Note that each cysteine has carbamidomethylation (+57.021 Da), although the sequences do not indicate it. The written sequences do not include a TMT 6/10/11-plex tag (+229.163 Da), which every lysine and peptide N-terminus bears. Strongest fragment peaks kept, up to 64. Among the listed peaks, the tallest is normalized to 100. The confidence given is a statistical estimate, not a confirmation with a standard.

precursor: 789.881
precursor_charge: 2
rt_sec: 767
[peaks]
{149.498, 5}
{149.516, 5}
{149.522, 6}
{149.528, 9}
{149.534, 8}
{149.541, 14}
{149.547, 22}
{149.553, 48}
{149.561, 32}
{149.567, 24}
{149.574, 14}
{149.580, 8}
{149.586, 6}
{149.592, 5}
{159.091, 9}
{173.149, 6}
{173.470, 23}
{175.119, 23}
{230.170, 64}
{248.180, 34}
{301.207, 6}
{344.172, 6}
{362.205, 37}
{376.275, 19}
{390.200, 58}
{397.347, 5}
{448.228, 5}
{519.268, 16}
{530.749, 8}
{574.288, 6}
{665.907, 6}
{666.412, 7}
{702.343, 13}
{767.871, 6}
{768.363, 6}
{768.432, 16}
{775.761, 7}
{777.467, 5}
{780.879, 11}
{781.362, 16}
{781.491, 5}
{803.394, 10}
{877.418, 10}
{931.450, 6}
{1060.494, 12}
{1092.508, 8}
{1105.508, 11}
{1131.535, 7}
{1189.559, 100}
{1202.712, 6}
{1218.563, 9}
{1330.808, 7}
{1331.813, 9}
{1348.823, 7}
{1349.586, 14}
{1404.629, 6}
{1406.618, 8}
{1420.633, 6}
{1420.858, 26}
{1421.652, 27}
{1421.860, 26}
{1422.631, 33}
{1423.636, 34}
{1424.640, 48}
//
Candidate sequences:
1) CPSQTQEASWR (confidence 99%)
Monoisotopic mass: 1577.7459 Da
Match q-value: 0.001
Protein: Glucoamylase (CTHT_0002240, G0RZA2)
Residues: 657-667
Fragment annotation: 175.12: y1; 448.23: y3; 519.27: y4; 877.42: y7; 1092.51: y9; 1189.56: y10; 390.20: b1; 574.29: b3; 702.34: b4; 803.39: b5; 931.45: b6; 1060.49: b7; 1131.54: b8; 1218.56: b9; 1404.63: b10; 344.17: y2-NH3; 362.21: a1; 780.88: precursor-H2O 2+; 781.36: precursor-NH3 2+; 159.09: W immonium; 230.17: intact tag

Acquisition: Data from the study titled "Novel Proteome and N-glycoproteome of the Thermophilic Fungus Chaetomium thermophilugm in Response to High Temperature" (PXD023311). The sample under study is from Thermochaetoides thermophila. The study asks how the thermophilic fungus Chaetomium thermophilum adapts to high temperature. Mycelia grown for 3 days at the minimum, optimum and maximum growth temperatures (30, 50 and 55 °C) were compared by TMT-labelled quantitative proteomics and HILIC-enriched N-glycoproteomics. Conditions of this sample: strain: CGMCC 3.17990; material: mycelium; medium: CCM medium; time: 3 days growth; temperature: 30, 50 and 55 °C mixed in one TMT set; fraction: 15. Proteolysis was carried out with trypsin. Spectra were acquired by HCD fragmentation; the instrument was Q Exactive Plus.